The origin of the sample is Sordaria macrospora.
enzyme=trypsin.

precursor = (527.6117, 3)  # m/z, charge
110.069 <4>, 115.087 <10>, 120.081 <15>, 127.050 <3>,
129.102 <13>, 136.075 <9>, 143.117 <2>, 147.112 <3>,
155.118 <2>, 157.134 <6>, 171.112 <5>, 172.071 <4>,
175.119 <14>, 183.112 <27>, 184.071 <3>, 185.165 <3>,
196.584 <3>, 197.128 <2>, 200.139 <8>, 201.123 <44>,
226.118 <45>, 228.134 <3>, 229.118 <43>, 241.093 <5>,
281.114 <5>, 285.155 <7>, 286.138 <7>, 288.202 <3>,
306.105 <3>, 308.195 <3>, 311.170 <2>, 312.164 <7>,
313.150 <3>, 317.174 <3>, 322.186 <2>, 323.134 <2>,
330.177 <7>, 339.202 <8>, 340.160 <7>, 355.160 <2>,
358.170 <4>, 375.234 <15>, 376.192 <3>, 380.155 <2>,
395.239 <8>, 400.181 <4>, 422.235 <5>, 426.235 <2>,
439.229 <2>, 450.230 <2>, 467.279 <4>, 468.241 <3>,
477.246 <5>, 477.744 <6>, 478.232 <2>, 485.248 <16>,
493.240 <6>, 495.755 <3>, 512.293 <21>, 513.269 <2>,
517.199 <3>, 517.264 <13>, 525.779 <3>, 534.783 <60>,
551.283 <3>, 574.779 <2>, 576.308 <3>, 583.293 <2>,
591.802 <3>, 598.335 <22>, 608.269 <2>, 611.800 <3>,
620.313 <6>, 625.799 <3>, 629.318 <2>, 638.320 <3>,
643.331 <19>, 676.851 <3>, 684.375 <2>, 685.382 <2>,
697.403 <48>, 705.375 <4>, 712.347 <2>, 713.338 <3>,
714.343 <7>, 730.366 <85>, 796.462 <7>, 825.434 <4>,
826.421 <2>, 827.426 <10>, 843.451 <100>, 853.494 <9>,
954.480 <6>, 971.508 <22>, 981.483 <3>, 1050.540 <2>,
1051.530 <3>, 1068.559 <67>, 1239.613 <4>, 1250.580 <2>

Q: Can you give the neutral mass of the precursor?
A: That works out to 1579.813 Da: (m/z − 1.00728) × 3.

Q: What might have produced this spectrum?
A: LDLGNPQLSMHSIR (99%)

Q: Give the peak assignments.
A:
110.07 → immonium H
143.12 → internal LG-28
171.11 → internal LG
172.07 → internal GN
175.12 → y1
201.12 → a2
226.12 → internal PQ
229.12 → b2
285.16 → internal LGN
286.14 → internal DLG
288.20 → y2
339.20 → internal PQL
340.16 → internal NPQ
375.23 → y3
400.18 → internal DLGN
426.24 → internal PQLS
477.74 → y8-17^2
512.29 → y4
513.27 → b5
525.78 → y9-18^2
534.78 → y9^2
583.29 → y10-17^2
591.80 → y10^2
611.80 → y11-17^2
620.31 → y11^2
643.33 → y5
676.85 → y12^2
712.35 → y6-18
713.34 → y6-17
730.37 → y6
825.43 → y7-18
826.42 → y7-17
843.45 → y7
954.48 → y8-17
971.51 → y8
1050.54 → y9-18
1051.53 → b10-18
1068.56 → y9
1239.61 → y11

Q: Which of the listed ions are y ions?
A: y1, y2, y3, y4, y5, y6, y7, y8, y9, y10, y11 and y12.

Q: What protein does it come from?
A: aspartyl aminopeptidase (SMACR_08078, A0A8S8ZSI8), residues 493 to 506.